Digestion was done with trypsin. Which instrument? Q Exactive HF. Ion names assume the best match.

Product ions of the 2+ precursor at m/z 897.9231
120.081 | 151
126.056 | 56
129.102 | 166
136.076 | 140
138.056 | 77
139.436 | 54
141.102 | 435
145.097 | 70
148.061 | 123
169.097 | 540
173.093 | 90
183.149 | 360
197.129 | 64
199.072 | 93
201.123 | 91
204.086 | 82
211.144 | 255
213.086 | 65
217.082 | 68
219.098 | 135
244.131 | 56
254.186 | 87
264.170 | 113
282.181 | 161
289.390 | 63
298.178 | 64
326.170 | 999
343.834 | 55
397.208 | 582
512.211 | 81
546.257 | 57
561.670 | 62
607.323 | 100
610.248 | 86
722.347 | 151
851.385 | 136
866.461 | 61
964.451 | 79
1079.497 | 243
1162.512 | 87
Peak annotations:
148.06 → y1
219.10 → y2
169.10 → b2
282.18 → b3
397.21 → b4
866.46 → b9
264.17 → b3-18
141.10 → a2
254.19 → a3
326.17 → internal PLD
607.32 → internal PLTSAH
Proposed peptide: APLDPLTSAHDELDTAE (good)
Mods: none
Calculated mass: 1793.8319 Da
Precursor mass error: -0.2 ppm
Order not fixed by the main ion series: A1-P2, P5-A9, H10-T15